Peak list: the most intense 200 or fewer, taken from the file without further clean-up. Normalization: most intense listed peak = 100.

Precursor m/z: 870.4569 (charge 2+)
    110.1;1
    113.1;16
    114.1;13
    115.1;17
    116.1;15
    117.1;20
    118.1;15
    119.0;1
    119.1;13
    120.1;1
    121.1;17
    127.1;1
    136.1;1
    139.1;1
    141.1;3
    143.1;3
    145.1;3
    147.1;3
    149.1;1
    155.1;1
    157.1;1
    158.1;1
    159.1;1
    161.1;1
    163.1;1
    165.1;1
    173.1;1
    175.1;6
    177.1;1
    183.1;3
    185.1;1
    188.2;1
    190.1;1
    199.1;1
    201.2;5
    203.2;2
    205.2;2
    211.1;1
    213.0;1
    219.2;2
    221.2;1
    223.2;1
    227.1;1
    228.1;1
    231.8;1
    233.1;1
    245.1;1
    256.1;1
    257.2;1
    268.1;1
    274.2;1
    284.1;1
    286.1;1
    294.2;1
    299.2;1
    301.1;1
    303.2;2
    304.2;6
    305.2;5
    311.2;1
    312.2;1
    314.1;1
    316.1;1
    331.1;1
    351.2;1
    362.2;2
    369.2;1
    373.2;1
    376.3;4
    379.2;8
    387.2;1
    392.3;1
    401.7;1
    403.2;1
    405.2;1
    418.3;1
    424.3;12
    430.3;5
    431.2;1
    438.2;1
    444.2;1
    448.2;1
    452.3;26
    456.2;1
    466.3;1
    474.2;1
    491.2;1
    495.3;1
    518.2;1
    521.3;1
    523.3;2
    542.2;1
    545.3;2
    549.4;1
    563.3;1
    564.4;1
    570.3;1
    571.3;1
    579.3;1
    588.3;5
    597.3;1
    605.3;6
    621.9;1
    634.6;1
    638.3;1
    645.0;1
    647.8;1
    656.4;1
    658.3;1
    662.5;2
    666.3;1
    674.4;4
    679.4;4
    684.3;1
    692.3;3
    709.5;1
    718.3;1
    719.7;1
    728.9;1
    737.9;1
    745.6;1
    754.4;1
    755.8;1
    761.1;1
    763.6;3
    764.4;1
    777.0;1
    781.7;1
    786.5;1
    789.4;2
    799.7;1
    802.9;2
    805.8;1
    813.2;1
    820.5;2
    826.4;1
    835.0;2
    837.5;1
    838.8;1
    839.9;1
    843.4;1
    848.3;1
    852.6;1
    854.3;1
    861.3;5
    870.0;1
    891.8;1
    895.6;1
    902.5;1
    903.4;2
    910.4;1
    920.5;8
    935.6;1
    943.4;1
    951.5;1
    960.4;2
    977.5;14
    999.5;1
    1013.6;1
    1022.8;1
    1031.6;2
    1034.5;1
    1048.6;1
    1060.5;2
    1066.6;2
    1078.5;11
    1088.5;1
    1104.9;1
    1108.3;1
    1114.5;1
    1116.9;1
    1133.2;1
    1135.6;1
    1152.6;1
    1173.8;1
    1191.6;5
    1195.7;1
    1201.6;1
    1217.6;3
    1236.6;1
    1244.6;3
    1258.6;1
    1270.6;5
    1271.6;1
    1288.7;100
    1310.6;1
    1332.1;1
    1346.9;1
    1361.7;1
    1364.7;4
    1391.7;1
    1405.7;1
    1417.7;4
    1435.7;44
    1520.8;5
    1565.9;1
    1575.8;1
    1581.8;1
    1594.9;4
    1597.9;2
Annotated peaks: 175.1 [y1], 379.2 [y3], 605.3 [y5], 692.3 [y6], 920.5 [y8], 977.5 [y9], 1078.5 [y10], 1191.6 [y11], 1288.7 [y12], 452.3 [b1], 662.5 [b3], 763.6 [b4], 304.2 [y2-18], 588.3 [y5-17], 674.4 [y6-18], 960.4 [y9-17], 1270.6 [y12-18], 1031.6 [b7-17], 424.3 [a1], 764.4 [b4 isotope], 1271.6 [y12-18 isotope]
Shortlist:
  [+304.2054]-FPLTGPMSPEGFR, 0.99
Mods: an iTRAQ 8-plex tag on the N-terminus
Chemical formula: C73[13C]7H122N19[15N]O21S
Calculated mass: 1738.9019 Da
Error: -1.5 ppm

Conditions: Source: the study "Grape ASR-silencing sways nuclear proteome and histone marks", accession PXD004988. Source organism: Vitis vinifera. The study examines how RNAi knockdown of the grape ASR gene VvMSA affects the nuclear proteome of embryogenic cells. Nuclear proteins from wild-type and VvMSA-RNAi cells, four biological replicates each, were split into three sequential extraction fractions. Each fraction set was compared by iTRAQ 8-plex after SCX peptide fractionation. The proteins were cleaved with trypsin. Instrument: LTQ Orbitrap Velos. Fragment m/z values are accurate only to about 0.5.